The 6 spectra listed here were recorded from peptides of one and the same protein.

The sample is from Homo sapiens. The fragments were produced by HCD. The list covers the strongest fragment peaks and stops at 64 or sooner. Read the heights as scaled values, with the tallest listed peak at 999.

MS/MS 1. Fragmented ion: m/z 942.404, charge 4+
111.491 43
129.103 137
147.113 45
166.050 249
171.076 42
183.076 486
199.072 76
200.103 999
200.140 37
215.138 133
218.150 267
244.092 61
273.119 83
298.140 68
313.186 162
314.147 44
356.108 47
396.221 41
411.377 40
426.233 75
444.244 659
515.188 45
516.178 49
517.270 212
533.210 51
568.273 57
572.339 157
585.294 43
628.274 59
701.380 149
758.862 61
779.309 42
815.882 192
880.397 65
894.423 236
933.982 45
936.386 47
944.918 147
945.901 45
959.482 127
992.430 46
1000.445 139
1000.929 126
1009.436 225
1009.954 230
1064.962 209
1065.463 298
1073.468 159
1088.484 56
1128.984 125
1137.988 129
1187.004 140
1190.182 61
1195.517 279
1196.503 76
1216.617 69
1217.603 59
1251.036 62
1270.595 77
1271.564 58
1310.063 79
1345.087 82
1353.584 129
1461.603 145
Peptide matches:
1) AQLTGNMESESTQDEQEEENGNEKEEEEKPEAK, probability 99%
Annotated peaks:
147.113 y1 +K
218.150 y2 +A
444.244 y4 +PE
572.339 y5 +K
701.380 y6 +E
959.482 y8 +EE
1216.617 y10 +KE
758.862 y13(2+) +GNE
815.882 y14(2+) +N
880.397 y15(2+) +E
944.918 y16(2+) +E
1009.436 y17(2+) +E
1073.468 y18(2+) +Q
1137.988 y19(2+) +E
1195.517 y20(2+) +D
1310.063 y22(2+) +TQ
1353.584 y23(2+) +S
1461.603 y25(2+) +SE
200.103 b2 +AQ
313.186 b3 +L
585.294 b6 +TGN
129.103 y1-H2O
200.140 y2-H2O
426.233 y4-H2O
1000.445 y17-H2O(2+)
1000.929 y17-NH3(2+)
1064.962 y18-NH3(2+)
1128.984 y19-H2O(2+)
1187.004 y20-NH3(2+)
1251.036 y21-NH3(2+)
1345.087 y23-NH3(2+)
183.076 b2-NH3
396.221 b4-H2O
568.273 b6-NH3
215.138 internal LT
244.092 internal QD
273.119 internal TGN
298.140 internal PEA
1065.463 y18-NH3(2+) M+1

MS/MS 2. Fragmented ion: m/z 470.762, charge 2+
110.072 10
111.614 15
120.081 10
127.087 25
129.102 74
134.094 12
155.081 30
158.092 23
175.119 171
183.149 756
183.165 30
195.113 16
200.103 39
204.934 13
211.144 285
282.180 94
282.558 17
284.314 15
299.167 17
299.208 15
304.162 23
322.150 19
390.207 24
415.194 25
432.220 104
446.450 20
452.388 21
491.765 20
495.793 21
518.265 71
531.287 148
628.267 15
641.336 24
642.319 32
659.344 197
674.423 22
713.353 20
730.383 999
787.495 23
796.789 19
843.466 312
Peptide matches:
1) PLAQVQER, probability 99%
Annotated peaks:
175.119 y1 +R
304.162 y2 +E
432.220 y3 +Q
531.287 y4 +V
659.344 y5 +Q
730.383 y6 +A
843.466 y7 +L
211.144 b2 +PL
282.180 b3 +A
158.092 y1-NH3
415.194 y3-NH3
641.336 y5-H2O
642.319 y5-NH3
713.353 y6-NH3
183.149 a2
200.103 internal AQ

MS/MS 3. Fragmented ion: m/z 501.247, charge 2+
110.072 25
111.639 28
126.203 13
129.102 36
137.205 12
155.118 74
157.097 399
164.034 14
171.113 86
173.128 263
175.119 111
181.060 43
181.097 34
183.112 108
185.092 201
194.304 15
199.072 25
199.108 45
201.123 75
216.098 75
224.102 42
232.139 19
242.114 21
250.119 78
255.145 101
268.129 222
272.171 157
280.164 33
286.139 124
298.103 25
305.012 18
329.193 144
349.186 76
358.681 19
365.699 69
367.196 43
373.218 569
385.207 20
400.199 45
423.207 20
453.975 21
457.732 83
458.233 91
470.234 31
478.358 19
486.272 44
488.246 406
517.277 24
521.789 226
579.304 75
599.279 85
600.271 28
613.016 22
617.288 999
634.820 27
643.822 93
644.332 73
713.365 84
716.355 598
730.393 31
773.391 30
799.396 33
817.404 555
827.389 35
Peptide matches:
1) SPTVEDTPR, probability 99%
Annotated peaks:
175.119 y1 +R
272.171 y2 +P
373.218 y3 +T
488.246 y4 +D
617.288 y5 +E
716.355 y6 +V
358.681 y6(2+)
817.404 y7 +T
457.732 y8(2+) +P
185.092 b2 +SP
286.139 b3 +T
385.207 b4 +V
255.145 y2-NH3
470.234 y4-H2O
599.279 y5-H2O
799.396 y7-H2O
400.199 y7-H2O(2+)
268.129 b3-H2O
367.196 b4-H2O
157.097 a2
171.113 internal PT-CO
173.128 internal TV-CO
181.097 internal PT-H2O
183.112 internal TV-H2O
199.108 internal PT
201.123 internal TV
458.233 y8(2+) M+1

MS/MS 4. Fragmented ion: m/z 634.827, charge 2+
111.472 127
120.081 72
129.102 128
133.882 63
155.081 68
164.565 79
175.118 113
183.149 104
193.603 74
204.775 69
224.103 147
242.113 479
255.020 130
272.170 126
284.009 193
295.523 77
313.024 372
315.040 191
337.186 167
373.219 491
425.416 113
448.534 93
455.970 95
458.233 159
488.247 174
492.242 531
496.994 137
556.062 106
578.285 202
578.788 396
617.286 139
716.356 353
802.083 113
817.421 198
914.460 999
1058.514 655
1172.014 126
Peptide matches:
1) LPGSPTVEDTPR, probability 99%
Annotated peaks:
175.118 y1 +R
272.170 y2 +P
373.219 y3 +T
488.247 y4 +D
617.286 y5 +E
716.356 y6 +V
817.421 y7 +T
914.460 y8 +P
1058.514 y10 +GS
578.285 y11(2+) +P
492.242 y9-H2O(2+)
337.186 b4-H2O
183.149 a2
155.081 internal PG
224.103 internal PGS-H2O
242.113 internal PGS

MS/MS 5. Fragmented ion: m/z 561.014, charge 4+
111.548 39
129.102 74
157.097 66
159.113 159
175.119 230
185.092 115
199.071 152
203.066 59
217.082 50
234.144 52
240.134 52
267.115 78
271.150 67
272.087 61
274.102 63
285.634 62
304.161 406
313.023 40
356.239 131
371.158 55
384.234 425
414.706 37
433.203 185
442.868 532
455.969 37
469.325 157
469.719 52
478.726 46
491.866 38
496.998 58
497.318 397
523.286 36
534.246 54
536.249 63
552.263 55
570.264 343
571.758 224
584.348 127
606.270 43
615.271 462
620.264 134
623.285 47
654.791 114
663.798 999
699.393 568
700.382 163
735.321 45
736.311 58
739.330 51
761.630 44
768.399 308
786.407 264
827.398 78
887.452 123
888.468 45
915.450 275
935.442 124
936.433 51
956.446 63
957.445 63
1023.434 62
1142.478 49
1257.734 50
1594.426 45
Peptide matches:
1) RNLLSDSEPSGEEKEHEER, probability 99%
Annotated peaks:
175.119 y1 +R
304.161 y2 +E
433.203 y3 +E
570.264 y4 +H
285.634 y4(2+)
827.398 y6 +KE
956.446 y7 +E
478.726 y7(2+)
571.758 y9(2+) +GE
615.271 y10(2+) +S
663.798 y11(2+) +P
442.868 y11(3+)
271.150 b2 +RN
384.234 b3 +L
497.318 b4 +L
584.348 b5 +S
786.407 b7 +DS
915.450 b8 +E
469.719 y7-H2O(2+)
606.270 y10-H2O(2+)
654.791 y11-H2O(2+)
768.399 b7-H2O
356.239 a3
469.325 a4
887.452 a8
157.097 internal PS-CO
185.092 internal PS
199.071 internal SE-H2O
203.066 internal SD
217.082 internal SE
274.102 internal SGE
371.158 internal EPSG
957.445 y7 M+1

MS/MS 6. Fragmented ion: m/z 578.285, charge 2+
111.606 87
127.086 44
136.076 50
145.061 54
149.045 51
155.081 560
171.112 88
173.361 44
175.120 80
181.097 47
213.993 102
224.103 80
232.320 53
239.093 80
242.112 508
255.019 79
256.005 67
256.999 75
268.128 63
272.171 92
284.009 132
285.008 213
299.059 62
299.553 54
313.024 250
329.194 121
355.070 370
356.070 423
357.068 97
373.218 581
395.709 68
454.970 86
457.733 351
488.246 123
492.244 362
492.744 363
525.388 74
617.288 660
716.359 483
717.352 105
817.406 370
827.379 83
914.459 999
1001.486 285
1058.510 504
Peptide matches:
1) PGSPTVEDTPR, probability 99%
Annotated peaks:
175.120 y1 +R
272.171 y2 +P
373.218 y3 +T
488.246 y4 +D
617.288 y5 +E
716.359 y6 +V
817.406 y7 +T
914.459 y8 +P
457.733 y8(2+)
1001.486 y9 +S
1058.510 y10 +G
155.081 b2 +PG
242.112 b3 +S
492.244 y9-H2O(2+)
224.103 b3-H2O
127.086 a2
145.061 internal GS
492.744 y9-H2O(2+) M+1

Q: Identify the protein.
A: Protein FAM170A (FAM170A, A1A519).

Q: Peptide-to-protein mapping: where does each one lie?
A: PLAQVQER (85-92), RNLLSDSEPSGEEKEHEER (179-197), LPGSPTVEDTPR (203-214), PGSPTVEDTPR (204-214), SPTVEDTPR (206-214), AQLTGNMESESTQDEQEEENGNEKEEEEKPEAK (265-297).

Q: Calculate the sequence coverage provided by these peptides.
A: Residues covered: 72; residues in the protein: 330; coverage: 22%.